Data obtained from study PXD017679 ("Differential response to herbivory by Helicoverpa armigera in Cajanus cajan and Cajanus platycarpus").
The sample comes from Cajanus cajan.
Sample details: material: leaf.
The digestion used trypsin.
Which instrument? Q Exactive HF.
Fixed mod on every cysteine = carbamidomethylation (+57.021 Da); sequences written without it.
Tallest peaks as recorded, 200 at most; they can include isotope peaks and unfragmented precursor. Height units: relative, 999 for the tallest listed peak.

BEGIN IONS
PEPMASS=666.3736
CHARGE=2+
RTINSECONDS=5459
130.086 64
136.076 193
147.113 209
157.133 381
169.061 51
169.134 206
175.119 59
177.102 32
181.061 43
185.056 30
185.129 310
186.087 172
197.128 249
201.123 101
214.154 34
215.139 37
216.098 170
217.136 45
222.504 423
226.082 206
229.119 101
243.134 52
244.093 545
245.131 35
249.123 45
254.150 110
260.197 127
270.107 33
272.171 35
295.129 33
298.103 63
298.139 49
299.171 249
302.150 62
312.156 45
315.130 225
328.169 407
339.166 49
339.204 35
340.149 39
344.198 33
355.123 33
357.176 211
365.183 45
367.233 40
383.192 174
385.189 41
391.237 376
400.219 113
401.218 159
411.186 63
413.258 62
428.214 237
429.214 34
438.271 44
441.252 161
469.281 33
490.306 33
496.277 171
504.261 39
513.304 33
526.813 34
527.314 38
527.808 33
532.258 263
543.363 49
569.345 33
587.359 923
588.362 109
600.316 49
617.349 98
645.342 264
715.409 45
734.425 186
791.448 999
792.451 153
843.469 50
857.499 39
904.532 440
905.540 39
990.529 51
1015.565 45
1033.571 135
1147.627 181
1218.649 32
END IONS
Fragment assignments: y1 +K (147.113), y2 +I (260.197), y3 +M (391.237), y4 +V (490.306), y5 +P (587.359), y6 +F (734.425), y7 +G (791.448), y8 +I (904.532), y9 +E (1033.571), y10 +N (1147.627), y11 +A (1218.649), b2 +LA (185.129), b3 +N (299.171), b4 +E (428.214), y1-17 (130.086), y9-18 (1015.565), b4-17 (411.186), a2 (157.133), a4 (400.219), PV-28 internal (169.134), AN internal (186.087), PV internal (197.128), EI-28 internal (215.139), NE-28 internal (216.098), MI-28 internal (217.136), NE-18 internal (226.082), EI internal (243.134), NE internal (244.093), MI internal (245.131), GFP internal (302.150), ANE internal (315.130), PVM internal (328.169), NEI-18 internal (339.166), FPV internal (344.198), NEI internal (357.176), GFPV internal (401.218), PVMI internal (441.252), b4 isotope (429.214), y5 isotope (588.362), y7 isotope (792.451), y8 isotope (905.540)
Potential peptides:
* LANEIGFPVMIK	secure, 99%
Calculated monoisotopic mass: 1330.7319 Da
Cleavages seen: 11 of 11
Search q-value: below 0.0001
Protein: Biotin carboxylase (KK1_023892, A0A151TKK0)
Protein positions: 198-209
Taxon: Cajanus cajan
Measured neutral mass: 1330.733 Da
Order not shown by the fragments: none